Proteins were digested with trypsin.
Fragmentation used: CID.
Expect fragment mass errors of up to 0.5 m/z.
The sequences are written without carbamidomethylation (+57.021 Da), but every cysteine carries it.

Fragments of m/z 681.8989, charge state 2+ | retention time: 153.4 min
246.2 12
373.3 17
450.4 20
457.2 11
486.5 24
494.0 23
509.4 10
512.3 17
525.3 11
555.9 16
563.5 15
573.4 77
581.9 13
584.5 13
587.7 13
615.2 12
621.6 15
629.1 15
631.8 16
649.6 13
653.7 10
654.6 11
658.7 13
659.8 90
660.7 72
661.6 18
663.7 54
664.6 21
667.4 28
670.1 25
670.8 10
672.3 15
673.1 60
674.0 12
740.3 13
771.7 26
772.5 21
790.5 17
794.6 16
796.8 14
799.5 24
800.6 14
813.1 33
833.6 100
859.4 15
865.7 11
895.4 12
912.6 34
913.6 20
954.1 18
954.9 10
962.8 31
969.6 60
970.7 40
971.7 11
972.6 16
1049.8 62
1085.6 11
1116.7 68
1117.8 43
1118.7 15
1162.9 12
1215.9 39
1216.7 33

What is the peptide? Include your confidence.
  EALSEFLSIILK (very strong, 99%)

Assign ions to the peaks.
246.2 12 ?
373.3 17 y3 or a4
450.4 20 ?
457.2 11 ?
486.5 24 y4
494.0 23 ?
509.4 10 ?
512.3 17 b5-H2O
525.3 11 ?
555.9 16 ?
563.5 15 ?
573.4 77 y5
581.9 13 y10++
584.5 13 ?
587.7 13 ?
615.2 12 ?
621.6 15 ?
629.1 15 ?
631.8 16 ?
649.6 13 ?
653.7 10 ?
654.6 11 ?
658.7 13 ?
659.8 90 ?
660.7 72 ?
661.6 18 ?
663.7 54 ?
664.6 21 ?
667.4 28 ?
670.1 25 ?
670.8 10 ?
672.3 15 ?
673.1 60 p-H2O++
674.0 12 ?
740.3 13 ?
771.7 26 ?
772.5 21 ?
790.5 17 b7
794.6 16 ?
796.8 14 ?
799.5 24 ?
800.6 14 ?
813.1 33 ?
833.6 100 y7
859.4 15 b8-H2O
865.7 11 ?
895.4 12 ?
912.6 34 ?
913.6 20 ?
954.1 18 ?
954.9 10 ?
962.8 31 y8
969.6 60 ?
970.7 40 ?
971.7 11 ?
972.6 16 b9-H2O
1049.8 62 y9
1085.6 11 b10-H2O
1116.7 68 ?
1117.8 43 ?
1118.7 15 ?
1162.9 12 y10
1215.9 39 ?
1216.7 33 ?

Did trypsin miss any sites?
No missed sites.

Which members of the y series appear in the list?
y4, y5, y7, y8, y9 and y10.

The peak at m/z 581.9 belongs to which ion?
The annotation at m/z 581.9 is y10++, which stands for the last 10 residues (LSEFLSIILK), charge 2+.

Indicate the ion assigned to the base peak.
Assignment for m/z 833.6: y7, i.e. the last 7 residues (FLSIILK), charge 1+.